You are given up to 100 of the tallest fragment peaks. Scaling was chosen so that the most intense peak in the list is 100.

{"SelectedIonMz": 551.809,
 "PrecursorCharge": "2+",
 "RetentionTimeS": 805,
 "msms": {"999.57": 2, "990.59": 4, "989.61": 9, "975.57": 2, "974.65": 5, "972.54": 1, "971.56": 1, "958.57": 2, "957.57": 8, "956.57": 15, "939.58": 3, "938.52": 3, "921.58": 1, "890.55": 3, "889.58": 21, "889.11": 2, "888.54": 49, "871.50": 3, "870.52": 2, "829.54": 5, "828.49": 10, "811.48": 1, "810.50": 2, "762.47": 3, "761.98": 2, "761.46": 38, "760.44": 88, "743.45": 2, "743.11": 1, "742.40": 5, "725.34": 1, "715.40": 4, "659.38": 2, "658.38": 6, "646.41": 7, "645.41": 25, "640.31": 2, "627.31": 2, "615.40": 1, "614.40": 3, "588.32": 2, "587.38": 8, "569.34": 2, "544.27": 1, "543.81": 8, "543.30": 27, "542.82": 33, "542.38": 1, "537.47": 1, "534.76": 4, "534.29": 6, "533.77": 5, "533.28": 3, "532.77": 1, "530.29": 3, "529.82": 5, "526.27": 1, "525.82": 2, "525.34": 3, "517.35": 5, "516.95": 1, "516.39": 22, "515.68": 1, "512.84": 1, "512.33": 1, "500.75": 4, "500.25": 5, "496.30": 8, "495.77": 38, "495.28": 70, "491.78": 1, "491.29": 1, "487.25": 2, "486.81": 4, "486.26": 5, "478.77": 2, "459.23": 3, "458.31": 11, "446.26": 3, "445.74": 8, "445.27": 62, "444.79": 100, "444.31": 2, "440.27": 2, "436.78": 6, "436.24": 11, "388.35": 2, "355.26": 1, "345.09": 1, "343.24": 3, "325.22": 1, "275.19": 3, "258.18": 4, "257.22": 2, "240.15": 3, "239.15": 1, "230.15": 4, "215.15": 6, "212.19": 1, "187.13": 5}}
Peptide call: ITKDEAGLQK
Confidence: 0.99
Chemical formula: C47H83N13O17
Monoisotopic mass: 1101.6030 Da
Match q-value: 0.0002
From protein: Fructose-6-phosphate phosphoketolase (Blon_1722, B7GSW8)
Neutral mass: 1101.603 Da
Assigned peaks: 187.13 a2, 215.15 b2, 258.18 y2-NH3, 275.19 y2, 343.24 b3, 388.35 y3, 440.27 b4-H2O, 444.79 y8^2+, 445.27 y4, 458.31 b4, 459.23 b4 iso1, 495.28 y9^2+, 516.39 y5, 542.82 parent-H2O^2+, 569.34 b5-H2O, 587.38 b5, 588.32 b5 iso1, 627.31 y6-H2O, 645.41 y6, 646.41 y6 iso1, 658.38 b6, 659.38 b6 iso1, 715.40 b7, 742.40 y7-H2O, 760.44 y7, 761.46 y7 iso1, 828.49 b8, 829.54 b8 iso1, 871.50 y8-NH3, 888.54 y8, 938.52 b9-H2O, 939.58 b9-NH3, 956.57 b9, 957.57 b9 iso1, 989.61 y9, 990.59 y9 iso1

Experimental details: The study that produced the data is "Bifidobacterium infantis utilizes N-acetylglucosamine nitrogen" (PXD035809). Organisms in this study: Bifidobacterium longum subsp. infantis and Bifidobacterium longum subsp. infantis ATCC 15697 = JCM 1222 = DSM 20088. Sample conditions: strain: ATCC 15697 (UMA 272); material: cells; medium: modified MRS with L-cysteine 0.03% only; time: mid-exponential phase. Digested with trypsin. The instrument used was Orbitrap Fusion. Fragment m/z values are accurate only to about 0.5.